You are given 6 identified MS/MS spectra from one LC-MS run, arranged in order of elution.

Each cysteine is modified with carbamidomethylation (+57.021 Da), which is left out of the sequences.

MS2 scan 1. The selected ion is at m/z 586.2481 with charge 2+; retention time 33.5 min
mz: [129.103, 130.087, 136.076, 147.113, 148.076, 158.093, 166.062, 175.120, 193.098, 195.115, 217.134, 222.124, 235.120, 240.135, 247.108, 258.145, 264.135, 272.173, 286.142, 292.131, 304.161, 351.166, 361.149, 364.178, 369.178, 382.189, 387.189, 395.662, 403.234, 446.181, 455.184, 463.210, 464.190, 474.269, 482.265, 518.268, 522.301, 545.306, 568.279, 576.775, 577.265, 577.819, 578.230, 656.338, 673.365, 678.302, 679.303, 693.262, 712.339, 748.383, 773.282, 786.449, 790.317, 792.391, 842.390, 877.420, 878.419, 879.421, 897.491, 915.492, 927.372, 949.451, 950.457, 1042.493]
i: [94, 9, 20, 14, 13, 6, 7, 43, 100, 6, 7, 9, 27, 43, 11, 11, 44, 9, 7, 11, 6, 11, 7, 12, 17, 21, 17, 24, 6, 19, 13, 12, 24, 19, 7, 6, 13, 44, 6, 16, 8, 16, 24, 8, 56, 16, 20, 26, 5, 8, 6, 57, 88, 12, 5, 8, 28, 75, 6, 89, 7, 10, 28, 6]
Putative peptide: FPHPN[Deamidated]DCQR
Confidence in the match: 90%
Alternatives: -
Cleavages seen: 5 of 8
Explained peaks:
- 158.093: y1-NH3
- 175.120: y1
- 217.134: a2
- 364.178: b3-H2O
- 382.189: b3
- 395.662: y6^2
- 446.181: y3-NH3
- 455.184: y7-H2O^2
- 463.210: y3
- 464.190: y7^2
- 693.262: y5
- 790.317: y6
- 927.372: y7

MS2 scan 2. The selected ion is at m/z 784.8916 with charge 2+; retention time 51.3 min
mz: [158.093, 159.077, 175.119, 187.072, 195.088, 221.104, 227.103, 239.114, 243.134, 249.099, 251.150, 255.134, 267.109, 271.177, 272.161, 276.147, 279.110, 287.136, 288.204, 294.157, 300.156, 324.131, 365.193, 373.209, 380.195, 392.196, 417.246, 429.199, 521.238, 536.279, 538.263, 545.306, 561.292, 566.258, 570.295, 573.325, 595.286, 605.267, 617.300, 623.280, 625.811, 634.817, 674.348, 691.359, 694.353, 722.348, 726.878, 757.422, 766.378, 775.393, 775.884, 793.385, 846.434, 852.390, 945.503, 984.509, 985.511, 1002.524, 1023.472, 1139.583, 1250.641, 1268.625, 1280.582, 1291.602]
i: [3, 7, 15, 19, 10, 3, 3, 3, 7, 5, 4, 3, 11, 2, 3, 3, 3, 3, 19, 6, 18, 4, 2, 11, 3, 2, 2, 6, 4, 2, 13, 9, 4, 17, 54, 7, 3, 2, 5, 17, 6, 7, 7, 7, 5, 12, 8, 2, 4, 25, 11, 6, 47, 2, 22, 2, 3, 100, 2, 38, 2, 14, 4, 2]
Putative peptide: DALEHGVATEQELR at M+1
Confidence in the match: 99%
Alternatives: -
Cleavages seen: 13 of 13
Explained peaks:
- 158.093: y1-NH3
- 159.077: a2
- 175.119: y1
- 187.072: b2
- 195.088: int HG
- 239.114: int EH-CO
- 243.134: int LE
- 249.099: int EH-H2O
- 267.109: int EH
- 271.177: y2-NH3
- 272.161: a3
- 288.204: y2
- 294.157: int HGV
- 300.156: b3
- 324.131: int EHG
- 365.193: int HGVA
- 380.195: int LEH
- 417.246: y3
- 429.199: b4
- 538.263: a5
- 545.306: y4
- 561.292: y10-H2O^2
- 566.258: b5
- 570.295: y10^2
- 595.286: a6
- 605.267: b6-H2O
- 623.280: b6
- 625.811: y11-H2O^2
- 634.817: y11^2
- 674.348: y5
- 691.359: y12^2
- 694.353: a7
- 722.348: b7
- 726.878: y13^2
- 775.393: y6
- 775.884: precursor-NH3^2
- 793.385: b8
- 846.434: y7
- 945.503: y8
- 984.509: y9-H2O
- 985.511: y9-H2O+i
- 1002.524: y9
- 1023.472: b10
- 1139.583: y10
- 1268.625: y11
- 1280.582: b12

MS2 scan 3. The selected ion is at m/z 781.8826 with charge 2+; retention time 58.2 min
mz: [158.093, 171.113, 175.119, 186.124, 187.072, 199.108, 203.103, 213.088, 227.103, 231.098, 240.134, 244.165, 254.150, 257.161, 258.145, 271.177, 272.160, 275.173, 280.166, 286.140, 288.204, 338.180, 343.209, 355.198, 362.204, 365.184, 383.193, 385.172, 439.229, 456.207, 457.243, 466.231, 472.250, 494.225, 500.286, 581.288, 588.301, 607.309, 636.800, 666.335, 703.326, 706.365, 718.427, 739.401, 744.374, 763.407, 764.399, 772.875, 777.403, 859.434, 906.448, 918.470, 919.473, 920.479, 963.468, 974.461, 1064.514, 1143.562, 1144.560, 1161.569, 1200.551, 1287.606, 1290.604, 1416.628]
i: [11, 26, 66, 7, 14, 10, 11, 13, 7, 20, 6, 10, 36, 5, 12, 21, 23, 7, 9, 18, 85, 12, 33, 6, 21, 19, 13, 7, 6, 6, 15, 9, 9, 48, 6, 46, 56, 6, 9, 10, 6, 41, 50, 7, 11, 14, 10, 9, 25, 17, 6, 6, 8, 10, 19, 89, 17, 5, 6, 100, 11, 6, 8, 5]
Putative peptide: TELRFPDDPESQK at M+1
Confidence in the match: 99%
Alternatives: -
Cleavages seen: 6 of 12
Explained peaks:
- 203.103: a2
- 213.088: b2-H2O
- 231.098: b2
- 257.161: y2-H2O
- 258.145: y2-NH3
- 275.173: y2
- 362.204: y3
- 500.286: b4
- 588.301: y5
- 666.335: y11^2
- 703.326: y6
- 772.875: precursor-NH3^2
- 859.434: b7
- 974.461: b8
- 1200.551: b10

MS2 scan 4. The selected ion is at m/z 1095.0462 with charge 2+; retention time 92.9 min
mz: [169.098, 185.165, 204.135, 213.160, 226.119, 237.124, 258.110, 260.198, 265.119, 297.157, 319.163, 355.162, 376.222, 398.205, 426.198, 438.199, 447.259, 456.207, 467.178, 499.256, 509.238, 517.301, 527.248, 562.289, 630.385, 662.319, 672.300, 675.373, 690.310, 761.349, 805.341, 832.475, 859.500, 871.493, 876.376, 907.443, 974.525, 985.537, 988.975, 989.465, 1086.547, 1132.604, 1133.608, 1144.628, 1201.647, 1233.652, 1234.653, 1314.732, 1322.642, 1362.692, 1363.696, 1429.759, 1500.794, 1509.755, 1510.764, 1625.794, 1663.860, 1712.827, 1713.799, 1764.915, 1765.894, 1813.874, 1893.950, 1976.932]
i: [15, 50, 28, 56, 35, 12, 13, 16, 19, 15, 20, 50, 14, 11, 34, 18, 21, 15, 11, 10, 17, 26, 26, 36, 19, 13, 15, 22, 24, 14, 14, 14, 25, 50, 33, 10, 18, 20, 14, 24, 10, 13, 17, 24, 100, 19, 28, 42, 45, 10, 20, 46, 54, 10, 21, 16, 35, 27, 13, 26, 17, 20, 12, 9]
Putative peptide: VLYTSDFETFNPVIDKDGK at M+1
Confidence in the match: 95%
Alternatives: VLYTSDFETFN[Deamidated]PVIDKDGK (confidence 5%)
The extra dalton could be deamidation or an isotope peak.
Cleavages seen: 13 of 18
Explained peaks (top candidate):
- 185.165: a2
- 204.135: y2
- 213.160: b2
- 319.163: y3
- 376.222: b3
- 447.259: y4
- 467.178: int YTSD
- 562.289: y5
- 675.373: y6
- 871.493: y8
- 985.537: y9
- 1132.604: y10
- 1133.608: y10+i
- 1233.652: y11
- 1234.653: y11+i
- 1362.692: y12
- 1363.696: y12+i
- 1509.755: y13
- 1510.764: y13+i

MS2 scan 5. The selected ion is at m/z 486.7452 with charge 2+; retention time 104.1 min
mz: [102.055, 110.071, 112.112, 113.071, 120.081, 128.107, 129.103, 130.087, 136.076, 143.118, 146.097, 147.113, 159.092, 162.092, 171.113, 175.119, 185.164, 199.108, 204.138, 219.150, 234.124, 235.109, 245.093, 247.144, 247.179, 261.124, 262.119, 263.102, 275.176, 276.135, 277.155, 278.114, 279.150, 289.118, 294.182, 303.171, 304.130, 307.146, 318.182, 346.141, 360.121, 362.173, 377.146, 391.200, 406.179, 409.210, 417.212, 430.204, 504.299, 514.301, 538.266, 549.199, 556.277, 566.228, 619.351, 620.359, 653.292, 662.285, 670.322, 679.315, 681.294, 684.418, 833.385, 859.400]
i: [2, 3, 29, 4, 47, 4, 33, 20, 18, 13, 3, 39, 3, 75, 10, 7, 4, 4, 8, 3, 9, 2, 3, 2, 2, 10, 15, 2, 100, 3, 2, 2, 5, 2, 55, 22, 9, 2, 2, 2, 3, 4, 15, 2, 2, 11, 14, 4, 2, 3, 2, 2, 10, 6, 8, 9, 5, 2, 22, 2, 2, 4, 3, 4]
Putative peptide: [Delta:H(2)C(2)]-LYNFDFK
Confidence in the match: 85%
Alternatives: -
Cleavages seen: 6 of 6
Explained peaks:
- 112.112: a1
- 120.081: imm. F
- 129.103: y1-H2O
- 130.087: y1-NH3
- 136.076: imm. Y
- 147.113: y1
- 234.124: int NF-CO
- 235.109: int FD-CO
- 262.119: int NF
- 263.102: int FD
- 275.176: a2
- 277.155: y2-NH3
- 278.114: int YN
- 294.182: y2
- 303.171: b2
- 377.146: int NFD
- 391.200: y3-H2O
- 409.210: y3
- 417.212: b3
- 538.266: y4-H2O
- 556.277: y4
- 653.292: y5-NH3
- 662.285: b5-NH3
- 670.322: y5
- 679.315: b5
- 833.385: y6

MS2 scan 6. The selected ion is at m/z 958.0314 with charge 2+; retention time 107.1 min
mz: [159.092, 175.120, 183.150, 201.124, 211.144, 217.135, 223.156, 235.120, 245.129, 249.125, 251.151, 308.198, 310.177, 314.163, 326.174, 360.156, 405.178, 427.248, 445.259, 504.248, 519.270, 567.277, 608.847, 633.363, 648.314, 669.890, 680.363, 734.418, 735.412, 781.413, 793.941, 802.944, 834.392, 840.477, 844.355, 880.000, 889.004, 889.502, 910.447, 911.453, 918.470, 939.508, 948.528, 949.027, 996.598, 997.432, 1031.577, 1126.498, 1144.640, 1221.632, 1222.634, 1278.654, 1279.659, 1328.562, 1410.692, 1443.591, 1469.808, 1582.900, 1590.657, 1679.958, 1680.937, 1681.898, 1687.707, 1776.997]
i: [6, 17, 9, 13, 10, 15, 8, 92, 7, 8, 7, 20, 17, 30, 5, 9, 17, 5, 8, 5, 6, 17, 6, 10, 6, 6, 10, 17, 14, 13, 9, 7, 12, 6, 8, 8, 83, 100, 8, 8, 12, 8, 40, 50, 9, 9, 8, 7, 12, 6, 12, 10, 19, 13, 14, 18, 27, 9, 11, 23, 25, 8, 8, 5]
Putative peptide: HPPLPLDILHTLGAEYK at M+1
Confidence in the match: 99%
Alternatives: -
Cleavages seen: 10 of 16
Explained peaks:
- 183.150: int PL-CO
- 211.144: int PL
- 223.156: int LH-CO
- 235.120: b2
- 251.151: int LH
- 308.198: int PPL
- 310.177: y2
- 314.163: b3-H2O
- 326.174: int PLD
- 427.248: b4-H2O
- 445.259: b4
- 567.277: y5
- 608.847: b11-H2O^2
- 633.363: int PPLPLD
- 680.363: y6
- 735.412: y13^2
- 781.413: y7
- 793.941: b15-H2O^2
- 802.944: b15^2
- 840.477: y15^2
- 880.000: y16-H2O^2
- 889.004: y16^2
- 889.502: y16^2+i
- 918.470: y8
- 948.528: precursor-H2O^2
- 949.027: precursor-NH3^2
- 996.598: b9
- 1144.640: y10
- 1469.808: y13
- 1582.900: y14
- 1679.958: y15
- 1776.997: y16

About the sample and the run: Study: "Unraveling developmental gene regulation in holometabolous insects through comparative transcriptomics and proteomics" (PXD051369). Sampled organism(s): Bombyx mori. Experimental condition: material: whole animal; time: pupa, day 3 post-pupation; stage: pupa. The sample was digested using trypsin. Measured on Orbitrap Exploris 480 (HCD).